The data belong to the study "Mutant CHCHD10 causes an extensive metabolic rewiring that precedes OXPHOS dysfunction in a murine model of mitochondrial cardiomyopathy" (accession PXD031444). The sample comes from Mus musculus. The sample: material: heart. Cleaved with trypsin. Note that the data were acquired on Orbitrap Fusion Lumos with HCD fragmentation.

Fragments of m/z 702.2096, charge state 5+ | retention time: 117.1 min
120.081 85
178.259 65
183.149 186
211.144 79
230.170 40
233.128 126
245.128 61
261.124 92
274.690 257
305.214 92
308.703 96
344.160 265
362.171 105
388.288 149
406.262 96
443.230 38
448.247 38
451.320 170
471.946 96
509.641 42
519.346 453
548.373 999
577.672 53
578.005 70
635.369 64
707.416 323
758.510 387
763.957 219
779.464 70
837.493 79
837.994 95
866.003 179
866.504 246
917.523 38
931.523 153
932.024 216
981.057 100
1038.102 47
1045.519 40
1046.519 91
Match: [TMTpro]-TIPYSDK[TMTpro]LFGMVLGSAPYTVPLPK[TMTpro]
Confidence: firm
Mods: a TMTpro tag on the N-terminus, a TMTpro tag on K7 and a TMTpro tag on K24 | Error: +1.0 ppm | Bonds covered: 12 of 23 | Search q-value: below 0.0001 | Neutral mass: 3506.012 Da | Order taken from the database: P3-Y4, S5-K7, L13-V20, P21-L22
Peak assignments:
120.081,imm(F)
183.149,int. IP-CO
211.144,int. IP
233.128,int. PY-CO
261.124,int. PY
274.690,y2^2
305.214,cleaved tag
344.160,int. PYT-H2O
362.171,int. PYT
406.262,b1
451.320,y1
519.346,b2
548.373,y2
635.369,int. SDK[TMTpro]
707.416,b7^2
758.510,y4
763.957,b8^2
779.464,b4
837.493,b9^2
837.994,b9^2 M+1
866.003,b10^2
866.504,b10^2 M+1
917.523,y15^2
931.523,b11^2
932.024,b11^2 M+1
981.057,b12^2